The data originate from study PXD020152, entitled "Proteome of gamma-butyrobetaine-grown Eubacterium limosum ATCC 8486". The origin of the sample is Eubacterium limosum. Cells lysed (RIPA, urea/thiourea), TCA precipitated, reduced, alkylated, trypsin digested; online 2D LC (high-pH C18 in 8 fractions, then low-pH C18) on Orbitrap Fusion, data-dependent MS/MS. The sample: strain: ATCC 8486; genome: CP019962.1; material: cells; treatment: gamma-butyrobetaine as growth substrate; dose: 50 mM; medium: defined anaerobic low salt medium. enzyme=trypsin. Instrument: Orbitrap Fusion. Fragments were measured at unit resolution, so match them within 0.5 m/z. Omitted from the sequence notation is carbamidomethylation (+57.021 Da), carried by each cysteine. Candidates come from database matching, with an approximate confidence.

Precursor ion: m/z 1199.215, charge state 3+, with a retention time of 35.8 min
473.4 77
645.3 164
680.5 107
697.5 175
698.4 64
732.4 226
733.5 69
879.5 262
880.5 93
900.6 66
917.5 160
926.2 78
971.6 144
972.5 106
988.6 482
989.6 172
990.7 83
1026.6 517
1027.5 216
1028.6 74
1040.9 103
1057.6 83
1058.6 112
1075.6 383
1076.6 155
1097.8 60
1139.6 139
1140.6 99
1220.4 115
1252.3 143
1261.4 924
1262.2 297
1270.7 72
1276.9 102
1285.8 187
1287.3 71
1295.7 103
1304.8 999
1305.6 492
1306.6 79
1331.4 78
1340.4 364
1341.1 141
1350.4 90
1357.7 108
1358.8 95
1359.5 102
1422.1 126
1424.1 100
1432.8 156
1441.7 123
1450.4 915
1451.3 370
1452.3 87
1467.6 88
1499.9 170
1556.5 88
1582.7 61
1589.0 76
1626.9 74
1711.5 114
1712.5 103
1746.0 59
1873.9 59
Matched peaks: 473.4 is y5, 645.3 is y7, 732.4 is y8, 879.5 is y9, 1026.6 is y10, 1139.6 is y11, 1270.7 is y12, 1357.7 is y13, 926.2 is y17++, 1040.9 is y19++, 1097.8 is y21++, 1261.4 is y24++, 1304.8 is y25++, 1340.4 is y26++, 1422.1 is y27++, 1450.4 is y28++, 1499.9 is y29++, 1556.5 is y30++, 697.5 is b7, 917.5 is b9, 988.6 is b10, 1075.6 is b11, 1746.0 is b18, 1285.8 is b25++, 1359.5 is b26++, 1432.8 is b27++, 1711.5 is b34++, 1582.7 is y15-H2O, 1252.3 is y24-H2O++, 1295.7 is y25-H2O++, 680.5 is b7-NH3, 900.6 is b9-NH3, 971.6 is b10-NH3, 1057.6 is b11-H2O, 1058.6 is b11-NH3, 1220.4 is b24-H2O++, 1276.9 is b25-H2O++, 1350.4 is b26-H2O++, 698.4 is b7 13C, 733.5 is y8 13C, 880.5 is y9 13C, 972.5 is b10-NH3 13C, 989.6 is b10 13C, 1027.5 is y10 13C, 1076.6 is b11 13C, 1140.6 is y11 13C, 1358.8 is y13 13C
First choice: AANVELVGYASPDN(+0.98)GGTQYSNESMIFFSGDAGAVR
Confidence: 55%
Not ruled out: AANVELVGYASPDNGGTQYSN(+0.98)ESMIFFSGDAGAVR (20%); AANVELVGYASPDNGGTQ(+0.98)YSNESMIFFSGDAGAVR (10%)
Too few site-determining ions to place the modification firmly.
Organism: Eubacterium limosum